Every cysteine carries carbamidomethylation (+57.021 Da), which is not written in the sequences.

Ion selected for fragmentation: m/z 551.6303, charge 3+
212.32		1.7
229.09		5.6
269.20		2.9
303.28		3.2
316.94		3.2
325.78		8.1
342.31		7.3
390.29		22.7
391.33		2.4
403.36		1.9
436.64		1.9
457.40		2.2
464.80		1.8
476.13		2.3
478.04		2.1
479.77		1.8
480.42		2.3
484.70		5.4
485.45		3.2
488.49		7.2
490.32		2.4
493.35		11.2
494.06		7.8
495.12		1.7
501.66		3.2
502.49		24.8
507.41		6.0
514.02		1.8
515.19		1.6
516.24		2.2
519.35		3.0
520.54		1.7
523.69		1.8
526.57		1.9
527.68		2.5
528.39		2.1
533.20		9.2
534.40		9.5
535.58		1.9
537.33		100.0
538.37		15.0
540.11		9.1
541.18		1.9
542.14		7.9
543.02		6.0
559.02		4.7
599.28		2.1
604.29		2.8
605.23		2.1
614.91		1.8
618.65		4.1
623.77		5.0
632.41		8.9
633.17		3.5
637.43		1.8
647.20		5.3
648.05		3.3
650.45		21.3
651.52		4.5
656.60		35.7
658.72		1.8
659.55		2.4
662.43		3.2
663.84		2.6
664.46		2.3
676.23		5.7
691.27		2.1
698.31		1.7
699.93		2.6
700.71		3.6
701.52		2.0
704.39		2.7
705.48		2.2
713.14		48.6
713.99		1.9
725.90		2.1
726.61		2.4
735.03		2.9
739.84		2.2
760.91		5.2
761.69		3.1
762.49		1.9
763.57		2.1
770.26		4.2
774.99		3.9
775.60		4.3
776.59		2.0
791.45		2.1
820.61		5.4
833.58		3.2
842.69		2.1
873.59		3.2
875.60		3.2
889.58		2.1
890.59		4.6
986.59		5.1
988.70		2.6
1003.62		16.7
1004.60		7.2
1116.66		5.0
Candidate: NNIDKTFGLIFSQR (0.99)
Intensity explained: 60%; Protein match: Adenylosuccinate lyase (purB, Q99SX9); Observed mass: 1651.869 Da
Marked peaks: 229.09 b2 | 303.28 y2 | 325.78 y5^2+ | 342.31 b3 | 390.29 y3 | 391.33 y3 isotope | 457.40 b4 | 493.35 b9-H2O^2+ | 502.49 b9^2+ | 519.35 y4-H2O | 537.33 y4 | 538.37 y4 isotope | 632.41 b11^2+ or y5-H2O | 650.45 y5 | 651.52 y5 isotope | 656.60 y11^2+ | 713.14 y12^2+ | 763.57 y6 | 820.61 y7 | 833.58 b7 | 890.59 b8 | 1003.62 b9 | 1004.60 b9 isotope | 1116.66 b10

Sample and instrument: The sample was taken from Staphylococcus aureus subsp. aureus str. Newman. The digestion used trypsin. Which fragmentation method? CID. Low-resolution MS/MS; allow 0.5 m/z on fragment masses.